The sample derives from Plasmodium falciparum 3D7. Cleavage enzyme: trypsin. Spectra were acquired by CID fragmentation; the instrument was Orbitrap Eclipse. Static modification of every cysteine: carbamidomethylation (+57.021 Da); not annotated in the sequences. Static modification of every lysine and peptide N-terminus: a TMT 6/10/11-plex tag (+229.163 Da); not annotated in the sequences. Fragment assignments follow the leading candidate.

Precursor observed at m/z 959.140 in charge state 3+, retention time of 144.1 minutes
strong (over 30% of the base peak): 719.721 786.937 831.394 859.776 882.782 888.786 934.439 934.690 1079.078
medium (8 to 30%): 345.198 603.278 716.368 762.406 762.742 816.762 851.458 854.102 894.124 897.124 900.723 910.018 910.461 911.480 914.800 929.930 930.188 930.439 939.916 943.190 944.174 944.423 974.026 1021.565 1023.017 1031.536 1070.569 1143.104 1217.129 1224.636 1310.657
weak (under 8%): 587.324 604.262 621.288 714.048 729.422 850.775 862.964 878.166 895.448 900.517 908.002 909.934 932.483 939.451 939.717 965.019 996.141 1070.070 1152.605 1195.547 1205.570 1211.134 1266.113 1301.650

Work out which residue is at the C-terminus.
L/I, that is, leucine or isoleucine.

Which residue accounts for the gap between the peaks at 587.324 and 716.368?
The gap equals 129.044 and corresponds to glutamate (E), which has a residue mass of 129.043.

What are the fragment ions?
| m/z | ion |
|---|---|
| 1023.02 | y14^2+ |
| 1266.11 | y18^2+ |
| 345.20 | b1 |
| 587.32 | b3 |
| 716.37 | b4 |
| 831.39 | b5 |
| 729.42 | b8^2+ |
| 786.94 | b9^2+ |
| 851.46 | b10^2+ |
| 908.00 | b11^2+ |
| 965.02 | b12^2+ |
| 1021.57 | b13^2+ |
| 1079.08 | b14^2+ |
| 1143.10 | b15^2+ |
| 1224.64 | b16^2+ |
| 621.29 | y5-98 |
| 1205.57 | y10-98 |
| 974.03 | y14-98^2+ |
| 1031.54 | y15-98^2+ |
| 1152.61 | y17-98^2+ |
| 1217.13 | y18-98^2+ |
| 1070.07 | b14-18^2+ |
| 1070.57 | b14-17^2+ |

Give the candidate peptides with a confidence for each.
DEIEDRLKDELNLDQYES(+79.97)I (confidence 99%)

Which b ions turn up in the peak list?
b1, b3, b4, b5, b8, b9, b10, b11, b12, b13, b14, b15 and b16.